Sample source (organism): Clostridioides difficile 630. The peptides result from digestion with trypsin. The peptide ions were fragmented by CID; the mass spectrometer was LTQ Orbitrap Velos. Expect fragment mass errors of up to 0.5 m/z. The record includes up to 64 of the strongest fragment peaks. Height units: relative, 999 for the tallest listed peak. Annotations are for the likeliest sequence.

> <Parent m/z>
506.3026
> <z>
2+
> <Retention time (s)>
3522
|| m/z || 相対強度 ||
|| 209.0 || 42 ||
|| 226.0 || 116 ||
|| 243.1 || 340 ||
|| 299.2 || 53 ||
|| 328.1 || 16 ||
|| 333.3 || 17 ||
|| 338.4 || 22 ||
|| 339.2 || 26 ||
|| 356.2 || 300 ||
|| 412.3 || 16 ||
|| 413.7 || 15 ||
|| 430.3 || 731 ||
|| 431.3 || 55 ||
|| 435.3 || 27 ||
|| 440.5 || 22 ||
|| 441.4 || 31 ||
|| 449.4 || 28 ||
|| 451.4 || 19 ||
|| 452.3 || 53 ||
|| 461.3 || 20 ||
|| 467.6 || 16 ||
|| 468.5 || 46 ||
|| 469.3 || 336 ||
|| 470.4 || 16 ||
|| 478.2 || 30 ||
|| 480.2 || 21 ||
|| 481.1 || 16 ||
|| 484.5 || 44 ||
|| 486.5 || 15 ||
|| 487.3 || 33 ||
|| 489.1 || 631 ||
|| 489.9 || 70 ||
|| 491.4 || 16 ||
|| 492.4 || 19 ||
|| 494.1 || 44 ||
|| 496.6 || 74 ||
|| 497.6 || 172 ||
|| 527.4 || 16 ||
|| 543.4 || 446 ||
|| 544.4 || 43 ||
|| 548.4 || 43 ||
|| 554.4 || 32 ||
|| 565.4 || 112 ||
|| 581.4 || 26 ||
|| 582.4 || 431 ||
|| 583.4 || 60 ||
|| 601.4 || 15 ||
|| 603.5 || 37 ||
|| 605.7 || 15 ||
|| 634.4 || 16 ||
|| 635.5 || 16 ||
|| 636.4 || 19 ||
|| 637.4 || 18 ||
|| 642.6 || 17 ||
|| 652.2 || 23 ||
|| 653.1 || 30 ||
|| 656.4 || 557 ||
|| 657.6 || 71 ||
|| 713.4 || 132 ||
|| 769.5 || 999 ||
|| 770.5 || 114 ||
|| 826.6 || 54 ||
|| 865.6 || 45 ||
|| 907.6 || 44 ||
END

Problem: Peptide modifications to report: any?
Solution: Negative.

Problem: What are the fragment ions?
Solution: 333.3 (y2 +WK); 430.3 (y3 +P); 543.4 (y4 +I); 656.4 (y5 +L); 769.5 (y6 +L); 449.4 (y7++ +Q); 243.1 (b2 +NQ); 356.2 (b3 +L); 469.3 (b4 +L); 582.4 (b5 +I); 865.6 (b7 +PW); 226.0 (b2-NH3); 339.2 (b3-NH3); 452.3 (b4-NH3); 565.4 (b5-NH3); 554.4 (a5); 497.6 (precursor-H2O++); 431.3 (y3 iso1); 470.4 (b4 iso1); 544.4 (y4 iso1); 583.4 (b5 iso1); 657.6 (y5 iso1); 770.5 (y6 iso1)

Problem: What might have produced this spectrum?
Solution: NQLLIPWK
ID confidence: 99%

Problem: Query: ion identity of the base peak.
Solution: The ion observed at m/z 769.5 is y6. It represents the last 6 residues (LLIPWK), charge 1+.

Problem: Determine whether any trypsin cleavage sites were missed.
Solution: No site was missed.

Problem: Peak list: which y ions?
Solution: y2, y3, y4, y5, y6 and y7.

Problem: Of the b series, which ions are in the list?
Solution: b2, b3, b4, b5 and b7.